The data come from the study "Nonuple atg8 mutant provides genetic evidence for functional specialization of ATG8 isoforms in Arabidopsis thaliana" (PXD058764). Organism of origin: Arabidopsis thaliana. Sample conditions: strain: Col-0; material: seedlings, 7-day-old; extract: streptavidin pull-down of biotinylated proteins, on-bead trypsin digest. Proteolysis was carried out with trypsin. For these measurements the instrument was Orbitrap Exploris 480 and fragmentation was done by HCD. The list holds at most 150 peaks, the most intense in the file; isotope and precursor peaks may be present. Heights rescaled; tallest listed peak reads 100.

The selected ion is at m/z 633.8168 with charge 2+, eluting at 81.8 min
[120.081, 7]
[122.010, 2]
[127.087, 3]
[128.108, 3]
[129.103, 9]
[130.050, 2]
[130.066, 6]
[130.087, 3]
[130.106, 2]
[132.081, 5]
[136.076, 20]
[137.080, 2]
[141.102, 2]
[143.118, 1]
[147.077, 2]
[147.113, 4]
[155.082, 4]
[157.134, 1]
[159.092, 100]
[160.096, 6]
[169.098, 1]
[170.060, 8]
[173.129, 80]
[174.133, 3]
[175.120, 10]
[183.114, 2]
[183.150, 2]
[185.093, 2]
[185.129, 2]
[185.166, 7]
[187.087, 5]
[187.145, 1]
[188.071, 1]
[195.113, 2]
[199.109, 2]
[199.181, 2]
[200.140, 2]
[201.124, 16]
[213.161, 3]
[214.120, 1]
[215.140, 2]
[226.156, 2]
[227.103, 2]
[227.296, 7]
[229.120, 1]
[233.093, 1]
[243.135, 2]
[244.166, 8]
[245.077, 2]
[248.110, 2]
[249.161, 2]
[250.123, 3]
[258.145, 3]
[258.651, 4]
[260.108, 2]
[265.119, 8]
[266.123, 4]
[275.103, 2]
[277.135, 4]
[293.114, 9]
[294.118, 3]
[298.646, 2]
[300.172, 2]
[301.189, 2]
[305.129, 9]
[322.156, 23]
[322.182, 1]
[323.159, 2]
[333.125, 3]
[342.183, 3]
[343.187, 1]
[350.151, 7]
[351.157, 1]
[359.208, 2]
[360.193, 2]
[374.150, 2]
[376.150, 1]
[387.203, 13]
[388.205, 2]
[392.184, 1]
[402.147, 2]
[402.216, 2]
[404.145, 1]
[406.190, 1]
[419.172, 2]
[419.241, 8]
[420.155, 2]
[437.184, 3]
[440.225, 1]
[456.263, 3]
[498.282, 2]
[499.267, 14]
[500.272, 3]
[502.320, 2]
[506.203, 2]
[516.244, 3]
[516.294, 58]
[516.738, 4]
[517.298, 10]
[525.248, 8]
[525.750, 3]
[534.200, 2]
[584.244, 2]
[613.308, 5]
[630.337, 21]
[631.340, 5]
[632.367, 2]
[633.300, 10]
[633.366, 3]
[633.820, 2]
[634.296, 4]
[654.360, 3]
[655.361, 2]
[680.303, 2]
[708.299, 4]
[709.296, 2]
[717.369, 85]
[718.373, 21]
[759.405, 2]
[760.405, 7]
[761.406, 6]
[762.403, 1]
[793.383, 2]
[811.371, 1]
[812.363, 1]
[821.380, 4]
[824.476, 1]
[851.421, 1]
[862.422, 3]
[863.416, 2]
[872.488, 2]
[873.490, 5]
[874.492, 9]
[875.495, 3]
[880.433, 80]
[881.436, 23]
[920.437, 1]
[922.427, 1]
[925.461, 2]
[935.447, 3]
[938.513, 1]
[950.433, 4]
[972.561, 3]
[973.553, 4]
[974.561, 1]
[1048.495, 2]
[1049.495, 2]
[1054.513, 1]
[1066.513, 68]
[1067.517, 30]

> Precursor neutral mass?
The calculation (m/z − 1.00728) × 2 returns 1265.619 Da.

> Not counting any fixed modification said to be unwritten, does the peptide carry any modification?
The answer is no.

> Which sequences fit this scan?
  SIWYSNPPFR [99%]

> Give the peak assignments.
immonium F 120.08; immonium Y 136.08; immonium Y isotope 137.08; immonium W 159.09; immonium W isotope 160.10; a2+ 173.13; a2+ isotope 174.13; y1+ 175.12; b2-H2O+ 183.11; PP internal 195.11; b2+ 201.12; IW internal 300.17; WY-CO internal 322.16; WY-CO internal isotope 323.16; PPF internal 342.18; PPF internal isotope 343.19; WY internal 350.15; WY internal isotope 351.16; a3+ 359.21; b3+ 387.20; b3+ isotope 388.21; y3-NH3+ 402.22; WYS-H2O internal 419.17; y3+ 419.24; WYS internal 437.18; y4-H2O+ 498.28; y4-NH3+ 499.27; y4-NH3+ isotope 500.27; y4+ 516.29; y4+ isotope 517.30; y8-NH3++ 525.25; y8-NH3++ isotope 525.75; y5-NH3+ 613.31; y5+ 630.34; y5+ isotope 631.34; precursor++ 633.82; y6+ 717.37; y6+ isotope 718.37; y7-H2O+ 862.42; y7+ 880.43; y7+ isotope 881.44; y8-H2O+ 1048.50; y8-NH3+ 1049.50; y8+ 1066.51; y8+ isotope 1067.52

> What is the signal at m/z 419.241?
The ion observed at m/z 419.241 is y3+. It represents the last 3 residues (PFR), charge 1+.

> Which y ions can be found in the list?
y1, y3, y4, y5, y6, y7 and y8.

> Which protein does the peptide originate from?
Methylcrotonoyl-CoA carboxylase subunit alpha, mitochondrial (MCCA, Q42523), residues 532 to 541 (not unique: other genes encoding it, 2).

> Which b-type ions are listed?
b2 and b3.